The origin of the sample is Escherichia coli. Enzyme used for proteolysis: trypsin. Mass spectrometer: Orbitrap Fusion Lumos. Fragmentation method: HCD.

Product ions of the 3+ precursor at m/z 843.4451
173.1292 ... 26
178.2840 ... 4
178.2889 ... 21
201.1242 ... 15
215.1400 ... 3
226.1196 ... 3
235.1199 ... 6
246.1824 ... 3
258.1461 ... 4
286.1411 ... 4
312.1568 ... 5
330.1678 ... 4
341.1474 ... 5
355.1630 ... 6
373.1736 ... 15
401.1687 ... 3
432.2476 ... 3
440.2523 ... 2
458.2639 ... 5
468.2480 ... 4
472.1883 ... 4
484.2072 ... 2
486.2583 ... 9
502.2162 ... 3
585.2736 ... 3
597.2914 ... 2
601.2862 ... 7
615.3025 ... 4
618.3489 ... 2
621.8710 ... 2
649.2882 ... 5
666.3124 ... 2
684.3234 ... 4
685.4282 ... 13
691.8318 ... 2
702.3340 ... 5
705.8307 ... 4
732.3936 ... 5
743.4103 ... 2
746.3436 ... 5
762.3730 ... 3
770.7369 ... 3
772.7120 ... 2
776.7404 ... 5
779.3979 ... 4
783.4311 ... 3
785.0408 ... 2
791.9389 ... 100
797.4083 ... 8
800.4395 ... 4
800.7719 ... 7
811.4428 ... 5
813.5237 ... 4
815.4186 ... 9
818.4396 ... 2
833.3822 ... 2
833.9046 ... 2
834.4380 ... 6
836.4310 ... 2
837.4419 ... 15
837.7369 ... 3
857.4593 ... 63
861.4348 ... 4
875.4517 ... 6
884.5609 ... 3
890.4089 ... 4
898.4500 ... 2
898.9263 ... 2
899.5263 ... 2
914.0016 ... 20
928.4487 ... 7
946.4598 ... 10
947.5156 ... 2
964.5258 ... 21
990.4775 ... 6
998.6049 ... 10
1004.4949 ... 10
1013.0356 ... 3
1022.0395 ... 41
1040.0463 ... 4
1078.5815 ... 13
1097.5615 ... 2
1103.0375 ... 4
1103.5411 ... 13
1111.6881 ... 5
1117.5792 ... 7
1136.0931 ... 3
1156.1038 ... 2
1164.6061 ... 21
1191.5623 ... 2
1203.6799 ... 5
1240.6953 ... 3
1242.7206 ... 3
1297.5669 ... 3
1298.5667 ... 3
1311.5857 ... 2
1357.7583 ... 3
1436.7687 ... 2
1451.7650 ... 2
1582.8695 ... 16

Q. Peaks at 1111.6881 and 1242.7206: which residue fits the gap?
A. Between the peaks lies a gap of 131.0325, matching methionine (M), for which the residue mass is 131.0405.

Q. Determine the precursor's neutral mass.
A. 2527.313 Da, calculated as (m/z − 1.00728) × 3.

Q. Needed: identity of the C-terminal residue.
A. Lysine, symbol K.

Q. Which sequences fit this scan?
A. SLGDLDTLMPQDMINAKPISAAVK
Posterior probability: 0.99

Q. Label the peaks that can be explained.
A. 791.94 y15^2, 857.46 y16^2, 1022.04 y19^2, 173.13 a2, 1164.61 y22^2, 964.53 y18^2, 914.00 y17^2, 1582.87 y15, 201.12 b2, 373.17 b4, 837.44 precursor-H2O^3, 1078.58 y20^2, 685.43 y7, 998.60 y10, 946.46 b9, 486.26 b5, 815.42 b8, 797.41 b8-H2O, 601.29 b6, 928.45 b9-H2O, 355.16 b4-H2O, 458.26 y5-NH3, 341.15 internal PQD, 702.33 b7, 312.16 internal LDT-H2O, 776.74 y22^3, 1111.69 y11, 472.19 internal MPQD, 258.15 b3, 468.25 b5-H2O, 684.32 b7-H2O, 330.17 internal LDT, 286.14 internal LGD, 813.52 y8, 585.27 internal PQDMI, 1242.72 y12, 401.17 internal GDLD, 1357.76 y13, 1136.09 y21^2, 884.56 y9, 246.18 y2, 226.12 internal PQ, 215.14 internal TL, 1013.04 y19-H2O^2, 783.43 y15-NH3^2, 1097.56 b21-H2O^2, 440.25 internal PISAA, 1156.10 y22-NH3^2, 621.87 y12^2, 743.41 y14^2